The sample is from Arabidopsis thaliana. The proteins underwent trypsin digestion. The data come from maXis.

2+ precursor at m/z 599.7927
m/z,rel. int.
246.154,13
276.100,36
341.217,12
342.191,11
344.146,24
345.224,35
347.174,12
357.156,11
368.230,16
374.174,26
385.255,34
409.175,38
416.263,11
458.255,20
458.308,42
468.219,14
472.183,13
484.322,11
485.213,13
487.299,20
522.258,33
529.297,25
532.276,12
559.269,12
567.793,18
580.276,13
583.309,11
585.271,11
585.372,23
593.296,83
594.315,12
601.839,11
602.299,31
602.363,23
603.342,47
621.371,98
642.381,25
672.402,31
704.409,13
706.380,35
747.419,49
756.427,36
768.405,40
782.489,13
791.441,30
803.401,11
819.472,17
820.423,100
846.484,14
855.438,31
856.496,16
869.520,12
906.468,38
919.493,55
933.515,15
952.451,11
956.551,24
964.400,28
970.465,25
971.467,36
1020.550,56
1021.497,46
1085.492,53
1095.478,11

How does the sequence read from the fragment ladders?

The precursor at m/z 599.7927, charge 2+, has a neutral mass of 1197.571 Da.

The y ions, taken from the C-terminus, build up from water plus a proton (19.018):
y2 246.154: +227.136 = perhaps A + R, or L/I + N, or Q + V (order unknown)
y3 345.224: +99.070 = V
y4 458.308: +113.084 = L/I
y5 621.371: +163.063 = Y
y6 768.405: +147.034 = M(+15.99)
y7 855.438: +87.033 = S
y8 970.465: +115.027 = D
y9 1085.492: +115.027 = D
From the final y ion to the full peptide (MH+): 113.09 = L/I

What the steps support is LDDSM(ox)YLV(227.136 Da); they leave the rest open. L is written for L/I.

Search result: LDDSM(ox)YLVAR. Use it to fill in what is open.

227.136 Da is AR, whose residues add up to 227.138.
The peptide's calculated mass is 1197.570 Da.

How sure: 0.99
Peaks accounted for: 246.154 y2; 344.146 b3; 345.224 y3; 458.308 y4; 567.793 parent-CH4SO++; 621.371 y5; 704.409 y6-CH4SO; 768.405 y6; 791.441 y7-CH4SO; 855.438 y7; 906.468 y8-CH4SO; 952.451 y8-H2O; 970.465 y8; 1021.497 y9-CH4SO; 1085.492 y9